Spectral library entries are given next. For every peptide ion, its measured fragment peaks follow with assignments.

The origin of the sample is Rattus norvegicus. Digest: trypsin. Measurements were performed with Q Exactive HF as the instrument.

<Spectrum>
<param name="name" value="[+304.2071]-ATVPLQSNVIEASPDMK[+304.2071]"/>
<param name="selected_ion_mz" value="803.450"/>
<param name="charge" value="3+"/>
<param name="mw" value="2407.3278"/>
<mz>110.07 183.15 186.12 198.09 202.08 211.14 213.09 228.17 230.17 233.18 243.13 301.15 305.21 312.13 323.22 330.14 339.20 376.25 388.29 408.22 426.23 451.32 457.78 477.30 522.27 523.25 540.28 548.37 558.36 575.36 576.37 582.36 639.35 673.42 697.39 758.51 786.50 793.44 794.44 863.46 881.47 914.56 934.50 952.51 983.58 1001.59 1063.54 1070.62 1081.55 1097.63 1115.64 1169.69 1186.71 1194.64 1196.69 1214.71 1327.79 1573.92 1914.06 2228.20 2247.22 2250.22 2348.36 2407.35</mz>
<rel>23 25 18 26 44 35 36 27 30 24 36 37 43 28 25 26 207 40 26 52 25 157 79 122 48 19 72 63 91 30 999 209 60 135 98 35 412 20 646 26 289 160 25 155 129 149 47 19 132 107 124 22 20 94 40 462 21 32 26 40 25 34 19 103</rel>
<ann>"" "int(PL-CO)" "" "" "int(SN)" "int(PL)" "int(PD)" "" "" "" "int(IE)" "int(SNV)" "tag ion" "int(QSN-H2O)" "" "int(QSN)" "int(PLQ)" "b1" "" "" "int(PLQS)" "y1" "" "b2" "" "" "int(PLQSN)" "a3" "b3-H2O" "" "b3" "y2" "int(PLQSNV)" "b4" "y3" "a5" "b5" "" "y4" "y5-H2O" "y5" "b6" "y6-H2O" "y6" "b7-H2O" "b7" "y7-H2O" "" "y7" "b8-H2O" "b8" "" "a9" "y8" "b9-H2O" "b9" "b10" "" "" "" "" "" "" ""</ann>
</Spectrum>
How sure: 99%

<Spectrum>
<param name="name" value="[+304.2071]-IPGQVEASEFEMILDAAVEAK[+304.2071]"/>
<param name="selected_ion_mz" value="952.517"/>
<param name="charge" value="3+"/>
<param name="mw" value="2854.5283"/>
<mz>120.08 136.08 138.05 175.12 204.09 217.08 229.12 230.17 232.18 233.18 260.09 270.11 277.12 300.15 305.21 348.26 388.29 390.30 406.16 418.30 451.32 493.19 511.25 522.36 548.37 564.23 580.36 582.29 633.39 648.32 651.31 651.40 693.45 700.43 720.35 720.42 723.36 750.47 780.35 798.36 799.50 808.47 821.50 833.51 892.54 928.54 934.51 945.43 999.58 1007.57 1068.60 1074.47 1086.61 1120.65 1197.64 1205.52 1215.65 1362.72 1473.75 1491.77 1622.80 1632.86 1735.89 1818.95</mz>
<rel>171 55 79 42 65 40 58 112 43 76 50 42 164 42 166 130 114 89 49 999 937 61 86 475 45 45 171 63 75 76 46 543 447 319 76 84 91 430 83 68 466 76 310 116 155 601 201 47 781 231 230 283 280 169 491 69 454 310 56 351 152 57 48 53</rel>
<ann>"imm. F" "" "" "" "" "int(SE)" "int(VE)" "" "" "" "" "" "int(EF)" "int(VEA)" "tag ion" "" "" "a1" "int(EFE)" "b1" "y1" "int(SEFE)" "int(PGQVE)" "y2" "" "" "" "int(PGQVEA)" "y3-H2O" "" "" "y3" "" "b4" "" "" "" "y4" "" "" "b5" "" "y5" "" "y6" "b6" "" "" "b7" "y7" "b8-H2O" "" "b8" "y8" "b9-H2O" "" "b9" "b10" "b11-H2O" "b11" "b12" "" "b13" ""</ann>
</Spectrum>
How sure: 99%

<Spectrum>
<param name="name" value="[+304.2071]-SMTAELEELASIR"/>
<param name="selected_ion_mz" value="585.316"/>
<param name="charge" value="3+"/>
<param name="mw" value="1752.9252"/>
<mz>110.07 120.08 136.08 155.08 157.10 159.09 175.12 185.09 197.13 215.14 230.17 233.18 243.13 254.11 272.12 305.21 323.13 323.22 341.15 348.26 375.23 392.25 418.30 436.25 440.28 446.27 451.32 465.30 478.23 508.34 523.28 546.36 559.36 560.36 566.35 583.32 605.39 606.32 624.33 659.44 665.42 678.36 688.40 695.37 696.37 702.44 779.37 799.39 812.48 813.49 817.44 818.44 824.41 825.41 848.39 866.40 900.52 931.53 932.53 938.50 965.47 985.45 987.55 1171.72</mz>
<rel>280 539 180 100 365 312 271 336 102 157 139 92 118 249 156 268 155 178 188 183 219 241 140 124 98 471 683 89 112 208 234 112 201 271 911 129 195 254 464 105 737 122 597 212 412 111 116 155 101 250 198 556 354 999 219 211 202 92 138 117 107 106 214 94</rel>
<ann>"" "" "" "" "" "" "y1" "" "" "" "" "" "" "" "" "tag ion" "" "" "" "" "y3" "b1" "" "" "" "y4" "" "" "" "" "b2" "" "y5" "" "" "" "" "b3-H2O" "b3" "" "" "" "y6" "b4" "" "" "" "" "" "" "y7" "" "b5" "" "" "" "" "" "" "" "" "" "" ""</ann>
</Spectrum>
How sure: 99%